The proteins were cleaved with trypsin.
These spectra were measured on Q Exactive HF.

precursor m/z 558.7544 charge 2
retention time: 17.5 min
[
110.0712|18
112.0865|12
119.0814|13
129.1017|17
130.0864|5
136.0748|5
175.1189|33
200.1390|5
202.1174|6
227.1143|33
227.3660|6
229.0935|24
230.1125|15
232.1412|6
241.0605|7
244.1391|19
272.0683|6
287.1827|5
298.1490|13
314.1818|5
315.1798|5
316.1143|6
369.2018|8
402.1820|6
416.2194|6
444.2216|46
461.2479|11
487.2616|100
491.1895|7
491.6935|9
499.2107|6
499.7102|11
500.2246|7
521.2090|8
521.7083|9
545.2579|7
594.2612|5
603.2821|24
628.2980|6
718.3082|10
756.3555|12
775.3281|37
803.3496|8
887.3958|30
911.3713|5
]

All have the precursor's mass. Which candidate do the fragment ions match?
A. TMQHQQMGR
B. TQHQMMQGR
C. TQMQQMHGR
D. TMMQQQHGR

Choice C (TQMQQMHGR). Count of matched b and y ions: 3 for A, 4 for B, 7 for C and 3 for D.

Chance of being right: 99%
Fragment matches:
- 175.12: y(1)
- 232.14: y(2)
- 369.20: y(3)
- 628.30: y(5)
- 756.36: y(6)
- 887.40: y(7)
- 230.11: b(2)
- 202.12: a(2)
- 110.07: immonium H
- 112.09: immonium R-NH3